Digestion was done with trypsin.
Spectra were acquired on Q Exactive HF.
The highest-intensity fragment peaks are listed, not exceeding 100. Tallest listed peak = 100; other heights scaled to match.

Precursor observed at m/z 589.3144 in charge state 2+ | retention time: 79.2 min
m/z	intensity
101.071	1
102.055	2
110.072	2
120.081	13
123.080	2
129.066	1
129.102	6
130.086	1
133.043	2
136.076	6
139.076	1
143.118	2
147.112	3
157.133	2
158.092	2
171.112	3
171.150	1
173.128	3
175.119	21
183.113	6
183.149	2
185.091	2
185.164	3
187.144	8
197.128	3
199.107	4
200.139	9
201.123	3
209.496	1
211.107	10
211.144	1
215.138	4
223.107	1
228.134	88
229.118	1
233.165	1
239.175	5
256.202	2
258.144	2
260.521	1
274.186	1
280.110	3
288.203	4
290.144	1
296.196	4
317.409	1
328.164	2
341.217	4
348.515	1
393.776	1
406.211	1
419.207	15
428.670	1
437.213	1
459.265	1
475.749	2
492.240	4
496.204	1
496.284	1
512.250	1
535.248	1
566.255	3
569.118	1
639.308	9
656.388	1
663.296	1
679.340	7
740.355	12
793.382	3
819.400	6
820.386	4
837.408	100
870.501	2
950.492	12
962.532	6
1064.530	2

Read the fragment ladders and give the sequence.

The precursor has m/z 589.3144 and charge 2+, which gives a neutral mass of 1176.614 Da.

y ladder (C-terminus first), start = water + proton (19.018):
y1 175.119: +156.101 = R
y2 290.144: +115.025 = D
y4 492.240: +202.096 = a gap, perhaps A + M, or T + T
y5 639.308: +147.068 = F
y6 740.355: +101.047 = T
y7 837.408: +97.053 = P
y8 950.492: +113.084 = L/I
y9 1064.530: +114.038 = N
Mass difference, last y ion to MH+: 113.09 = L/I

With a proton (1.007) as the starting point, the b ladder from the N-terminus reads:
b2 228.134: +227.127 = a gap, perhaps A + R, or L/I + N, or Q + V
b3 341.217: +113.083 = L/I

These singly charged ions give only part of the sequence: LNLPTF(202.096 Da)DR. Any L could be I.

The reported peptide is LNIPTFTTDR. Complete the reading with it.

202.096 Da is TT, whose residues add up to 202.095.
Calculated mass 1176.614 Da; observed 1176.614 Da.

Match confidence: 0.99
What each peak is:
imm(F) 120.081
y1-NH3 158.092
PT-CO internal 171.112
y1 175.119
IP-CO internal 183.149
PT internal 199.107
a2 200.139
b2-NH3 211.107
IP internal 211.144
b2 228.134
y2 290.144
b3 341.217
y7^2 419.207
y8^2 475.749
y4 492.240
y5 639.308
PTFTTD internal 663.296
y6 740.355
y7-H2O 819.400
y7-NH3 820.386
y7 837.408
y8 950.492
y9 1064.530